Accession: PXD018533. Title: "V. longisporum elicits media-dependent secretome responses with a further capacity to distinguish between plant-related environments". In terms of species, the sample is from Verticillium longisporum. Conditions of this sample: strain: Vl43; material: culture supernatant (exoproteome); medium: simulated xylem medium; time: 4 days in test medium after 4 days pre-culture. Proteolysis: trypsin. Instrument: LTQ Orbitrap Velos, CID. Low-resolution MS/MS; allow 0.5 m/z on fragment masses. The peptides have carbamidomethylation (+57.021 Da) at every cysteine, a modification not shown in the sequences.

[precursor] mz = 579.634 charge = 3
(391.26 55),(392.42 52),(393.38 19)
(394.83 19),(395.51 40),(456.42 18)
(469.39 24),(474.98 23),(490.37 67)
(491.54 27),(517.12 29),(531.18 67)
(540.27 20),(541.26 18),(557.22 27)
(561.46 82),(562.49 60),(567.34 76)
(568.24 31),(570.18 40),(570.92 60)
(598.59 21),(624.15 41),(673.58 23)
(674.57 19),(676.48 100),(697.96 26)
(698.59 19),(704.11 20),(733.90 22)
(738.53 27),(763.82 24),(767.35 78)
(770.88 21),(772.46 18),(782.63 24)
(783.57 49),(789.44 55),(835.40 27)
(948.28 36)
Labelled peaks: 391.26 is y3+; 490.37 is y4+; 561.46 is y5+; 676.48 is y6+; 789.44 is y7+; 395.51 is y7++; 517.12 is y9++; 557.22 is b6+; 835.40 is b8+; 474.98 is b9++; 531.18 is b10++; 738.53 is b14++; 772.46 is y7-NH3+; 491.54 is y4+ isotope
Proposed peptide: VVDTAAFMLIDAVESR
P(correct): 99%
PTMs: none
Chemical formula: C76H125N19O25S
Neutral mass: 1735.880 Da